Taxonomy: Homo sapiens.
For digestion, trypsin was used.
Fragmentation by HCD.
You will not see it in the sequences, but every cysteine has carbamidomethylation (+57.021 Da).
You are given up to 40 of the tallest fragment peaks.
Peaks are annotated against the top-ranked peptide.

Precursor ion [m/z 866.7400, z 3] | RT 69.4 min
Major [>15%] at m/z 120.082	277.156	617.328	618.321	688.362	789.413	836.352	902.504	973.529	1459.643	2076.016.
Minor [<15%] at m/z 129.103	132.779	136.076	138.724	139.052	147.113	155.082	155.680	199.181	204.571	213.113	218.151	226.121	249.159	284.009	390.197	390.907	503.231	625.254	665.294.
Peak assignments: {"120.082": "imm. F", "129.103": "y_1-H2O", "136.076": "imm. Y", "147.113": "y_1", "218.151": "y_2", "249.159": "a_2", "277.156": "b_2", "390.197": "y_4", "617.328": "y_7", "688.362": "y_8", "789.413": "y_9", "836.352": "b_7", "902.504": "y_10", "973.529": "y_11"}
Peptide call: IYDSPEMPEN(deam)EATFAITAGGIGDAK, probability 50%; or IYDSPEMPENEATFAITAGGIGDAK via the M+1 peak, probability 40%
Measured neutral mass: 2597.198 Da